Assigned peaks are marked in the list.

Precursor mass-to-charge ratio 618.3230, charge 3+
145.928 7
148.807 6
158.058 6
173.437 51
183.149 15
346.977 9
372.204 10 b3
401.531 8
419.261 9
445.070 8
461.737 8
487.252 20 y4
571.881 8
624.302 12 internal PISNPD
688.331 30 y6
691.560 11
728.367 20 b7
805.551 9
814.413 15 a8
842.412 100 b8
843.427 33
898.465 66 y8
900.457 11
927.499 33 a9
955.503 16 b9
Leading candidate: SQRPSTANIPISNPDQK [0.90]
Modified residues: none; Calculated monoisotopic mass: 1851.9439 Da; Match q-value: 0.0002; Protein match: Zinc finger B-box domain-containing protein 1 (Zbbx, Q0P5X5); Residues: 547-563; Species: Mus musculus

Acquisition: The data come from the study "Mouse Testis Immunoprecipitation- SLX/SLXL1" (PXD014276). Sample from Mus musculus. Conditions of this sample: material: testis lysate; treatment: SLX/SLXL1 antibody immunoprecipitation. Digested with trypsin. These are HCD spectra.